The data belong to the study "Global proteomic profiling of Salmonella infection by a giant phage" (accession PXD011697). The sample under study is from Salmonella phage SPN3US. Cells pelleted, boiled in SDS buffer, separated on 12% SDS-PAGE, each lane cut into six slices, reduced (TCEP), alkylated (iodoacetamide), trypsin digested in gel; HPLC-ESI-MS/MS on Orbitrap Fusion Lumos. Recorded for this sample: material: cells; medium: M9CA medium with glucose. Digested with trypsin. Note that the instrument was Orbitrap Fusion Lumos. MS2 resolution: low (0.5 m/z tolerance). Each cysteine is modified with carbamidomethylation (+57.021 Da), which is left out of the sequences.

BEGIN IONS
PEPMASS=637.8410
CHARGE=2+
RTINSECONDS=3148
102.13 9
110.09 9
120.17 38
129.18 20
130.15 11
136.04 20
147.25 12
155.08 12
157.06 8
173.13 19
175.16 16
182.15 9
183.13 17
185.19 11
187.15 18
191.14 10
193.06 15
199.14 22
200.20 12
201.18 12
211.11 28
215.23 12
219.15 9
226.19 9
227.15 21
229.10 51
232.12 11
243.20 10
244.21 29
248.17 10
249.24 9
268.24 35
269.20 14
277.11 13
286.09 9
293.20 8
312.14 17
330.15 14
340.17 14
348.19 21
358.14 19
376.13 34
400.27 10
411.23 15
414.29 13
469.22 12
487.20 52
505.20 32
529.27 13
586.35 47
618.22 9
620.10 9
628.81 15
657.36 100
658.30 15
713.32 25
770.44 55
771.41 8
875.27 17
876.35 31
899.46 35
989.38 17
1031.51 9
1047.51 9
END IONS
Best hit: [+42.0106]-EGFELAVSRPK (confidence 85%) or other (confidence 15%)
PTMs: acetylation on the N-terminus | Theoretical neutral mass: 1273.6667 Da | Precursor mass error: +0.6 ppm | Explained intensity: 54%
Matched peaks: {"y2": 244.21, "y3": 400.27, "y5": 586.35, "y6": 657.36, "y7": 770.44, "y8": 899.46, "b2": 229.10, "b3": 376.13, "b4": 505.20, "b5": 618.22, "b8": 875.27, "b9": 1031.51, "y2-H2O": 226.19, "y2-NH3": 227.15, "y4-H2O": 469.22, "b2-H2O": 211.11, "b3-H2O": 358.14, "a3": 348.19, "y4 or b4-H2O": 487.20, "p-H2O^2+": 628.81, "Imm-F": 120.17, "y6 isotope": 658.30, "y7 isotope": 771.41}